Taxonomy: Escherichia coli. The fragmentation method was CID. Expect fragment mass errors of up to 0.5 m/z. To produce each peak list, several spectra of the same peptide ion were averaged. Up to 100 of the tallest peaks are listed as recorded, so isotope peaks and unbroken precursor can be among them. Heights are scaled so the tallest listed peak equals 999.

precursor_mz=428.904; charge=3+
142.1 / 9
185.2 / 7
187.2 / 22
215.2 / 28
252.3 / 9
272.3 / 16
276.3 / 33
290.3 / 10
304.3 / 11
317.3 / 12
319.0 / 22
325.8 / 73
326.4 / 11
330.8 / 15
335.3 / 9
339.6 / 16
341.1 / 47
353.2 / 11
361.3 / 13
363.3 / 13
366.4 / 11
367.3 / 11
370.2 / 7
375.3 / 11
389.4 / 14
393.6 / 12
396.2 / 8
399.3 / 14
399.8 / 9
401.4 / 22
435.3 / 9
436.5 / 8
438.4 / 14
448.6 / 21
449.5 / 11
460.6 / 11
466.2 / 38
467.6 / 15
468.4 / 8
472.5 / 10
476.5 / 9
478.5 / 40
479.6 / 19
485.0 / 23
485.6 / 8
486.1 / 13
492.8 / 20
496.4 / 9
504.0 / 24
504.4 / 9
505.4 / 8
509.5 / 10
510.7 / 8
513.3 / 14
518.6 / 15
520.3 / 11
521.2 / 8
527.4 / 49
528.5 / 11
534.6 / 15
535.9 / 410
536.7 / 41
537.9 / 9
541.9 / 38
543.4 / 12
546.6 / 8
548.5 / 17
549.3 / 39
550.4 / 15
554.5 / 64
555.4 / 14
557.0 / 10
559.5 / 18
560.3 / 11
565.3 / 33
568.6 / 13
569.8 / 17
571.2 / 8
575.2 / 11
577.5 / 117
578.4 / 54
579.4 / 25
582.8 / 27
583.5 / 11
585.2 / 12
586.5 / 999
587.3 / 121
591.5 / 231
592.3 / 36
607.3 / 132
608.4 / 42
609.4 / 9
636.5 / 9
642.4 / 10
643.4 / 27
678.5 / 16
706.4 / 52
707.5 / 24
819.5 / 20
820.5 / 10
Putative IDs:
  ITNHLVAM[Oxidation]IEK (confidence 99%)
Explained intensity: 51%; Cleavages seen: 6 of 10; From protein: Bifunctional aspartokinase/homoserine dehydrogenase 1 (thrA, P00561); Protein's organism: Escherichia coli; Order not shown by the fragments: N3-H4, A7-I9, E10-K11
Ions assigned:
276.3: y_2
607.3: y_5
706.4: y_6
535.9: y_9^2+
586.5: y_10^2+
215.2: b_2
466.2: b_4
577.5: y_10-H2O^2+
187.2: a_2
608.4: y_5 isotope
707.5: y_6 isotope